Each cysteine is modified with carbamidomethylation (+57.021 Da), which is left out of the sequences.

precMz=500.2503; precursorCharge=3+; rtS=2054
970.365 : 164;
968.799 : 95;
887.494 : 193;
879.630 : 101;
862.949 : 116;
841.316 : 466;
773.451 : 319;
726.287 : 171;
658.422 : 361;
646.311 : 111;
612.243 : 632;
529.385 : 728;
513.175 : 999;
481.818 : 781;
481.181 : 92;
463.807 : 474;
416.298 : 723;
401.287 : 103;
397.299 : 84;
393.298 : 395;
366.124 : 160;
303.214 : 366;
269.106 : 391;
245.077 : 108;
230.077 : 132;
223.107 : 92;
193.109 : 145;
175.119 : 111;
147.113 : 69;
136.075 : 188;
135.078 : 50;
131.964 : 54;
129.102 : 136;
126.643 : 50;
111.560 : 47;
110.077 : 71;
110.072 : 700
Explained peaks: [(147.113, "y1 +K"), (303.214, "y2 +R"), (416.298, "y3 +I"), (529.385, "y4 +L"), (658.422, "y5 +E"), (773.451, "y6 +D"), (887.494, "y7 +N"), (269.106, "b2 +HM"), (513.175, "b4 +DE"), (612.243, "b5 +V"), (726.287, "b6 +N"), (841.316, "b7 +D"), (970.365, "b8 +E"), (129.102, "y1-H2O"), (366.124, "b3-H2O"), (230.077, "internal ND"), (245.077, "internal DE"), (110.072, "imm. H")]
Interpretation: HMDEVNDELIRK
How sure: 0.99
PTMs: none | Chemical formula: C62H103N19O22S | Mass error: +3.0 ppm | Matched intensity: 68% | Taxon: Homo sapiens

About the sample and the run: organism=Homo sapiens. Spectra were acquired by HCD fragmentation.